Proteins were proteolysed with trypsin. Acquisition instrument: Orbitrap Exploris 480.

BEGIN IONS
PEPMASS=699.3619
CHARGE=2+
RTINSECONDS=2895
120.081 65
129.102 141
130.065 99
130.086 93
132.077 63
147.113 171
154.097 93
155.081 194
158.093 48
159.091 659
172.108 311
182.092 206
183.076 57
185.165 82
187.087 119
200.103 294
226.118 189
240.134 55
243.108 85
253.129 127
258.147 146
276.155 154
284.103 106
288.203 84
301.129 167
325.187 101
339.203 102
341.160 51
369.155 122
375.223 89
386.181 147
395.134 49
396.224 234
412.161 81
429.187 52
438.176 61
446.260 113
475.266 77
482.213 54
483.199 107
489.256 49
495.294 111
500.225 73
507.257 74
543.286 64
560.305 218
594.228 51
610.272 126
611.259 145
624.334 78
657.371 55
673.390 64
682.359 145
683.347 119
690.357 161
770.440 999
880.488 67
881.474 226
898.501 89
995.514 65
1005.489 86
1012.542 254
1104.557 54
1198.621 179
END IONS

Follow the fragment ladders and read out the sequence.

Neutral mass 1396.709 Da (precursor m/z 699.3619, 2+).

Reading from the C-terminal end, the y series starts at water plus a proton (19.018):
y1 147.113: +128.095 = K
y2 276.155: +129.042 = E
y3 375.223: +99.068 = V
y4 446.260: +71.037 = A
y5 560.305: +114.045 = N
y6 673.390: +113.085 = L/I
y7 770.440: +97.050 = P
y8 898.501: +128.061 = Q
y9 1012.542: +114.041 = N
y10 1198.621: +186.079 = W
Remainder from the last y ion to MH+: 199.10 = a gap consistent with A + Q

b series from the N-terminal end, starting value H+ (1.007):
b2 200.103: +199.096 = a gap consistent with A + Q
b3 386.181: +186.078 = W
b4 500.225: +114.044 = N

What the steps support is [199.096 Da]WNQPLNAVEK; they leave the rest open. Any L could be I.

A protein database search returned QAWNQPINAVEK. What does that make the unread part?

The gap of 199.096 is QA, calculated 199.096.
Whole peptide: calculated 1396.710 Da, measured 1396.709.

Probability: 99%
Ions assigned: 147.113: y1 +K | 276.155: y2 +E | 375.223: y3 +V | 446.260: y4 +A | 560.305: y5 +N | 673.390: y6 +I | 770.440: y7 +P | 898.501: y8 +Q | 1012.542: y9 +N | 1198.621: y10 +W | 200.103: b2 +QA | 386.181: b3 +W | 500.225: b4 +N | 129.102: y1-H2O | 130.086: y1-NH3 | 258.147: y2-H2O | 880.488: y8-H2O | 881.474: y8-NH3 | 995.514: y9-NH3 | 182.092: b2-H2O | 183.076: b2-NH3 | 369.155: b3-NH3 | 482.213: b4-H2O | 483.199: b4-NH3 | 610.272: b5-H2O | 611.259: b5-NH3 | 1005.489: b9-H2O | 1104.557: b10-H2O | 172.108: a2 | 690.357: prec-H2O++ | 226.118: internal QP | 243.108: internal NQ | 301.129: internal WN | 325.187: internal PIN | 339.203: internal QPI | 396.224: internal PINA | 429.187: internal WNQ | 495.294: internal PINAV | 624.334: internal PINAVE | 159.091: imm(W)